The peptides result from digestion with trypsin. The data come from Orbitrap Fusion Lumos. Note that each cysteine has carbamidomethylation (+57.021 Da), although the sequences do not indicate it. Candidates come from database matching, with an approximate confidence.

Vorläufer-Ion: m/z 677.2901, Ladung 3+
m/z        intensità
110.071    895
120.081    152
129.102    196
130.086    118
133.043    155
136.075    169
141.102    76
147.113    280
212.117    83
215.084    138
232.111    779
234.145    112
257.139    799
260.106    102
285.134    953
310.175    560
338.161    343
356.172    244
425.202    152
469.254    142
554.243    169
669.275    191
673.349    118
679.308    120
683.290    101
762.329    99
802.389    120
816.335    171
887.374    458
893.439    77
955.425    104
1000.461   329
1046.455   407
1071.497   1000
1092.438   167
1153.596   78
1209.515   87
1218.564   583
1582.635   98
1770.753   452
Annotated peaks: {"147.11": "y1 +K", "234.15": "y2 +S", "669.28": "y6", "816.34": "y7 +F", "1092.44": "y9 +FE", "1770.75": "y15", "260.11": "b2 +CV", "129.10": "y1-H2O", "130.09": "y1-NH3", "1582.64": "y13-H2O", "133.04": "a1", "232.11": "a2", "110.07": "H immonium", "120.08": "F immonium"}
Top hit: CVGLQDHQFEFGSCMSK [probable, 90%]
Modified residues: only the fixed ones; Molecular formula: C85H128N24O28S3; Backbone bonds with an ion: 6 of 16; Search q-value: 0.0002; Observed mass: 2028.848 Da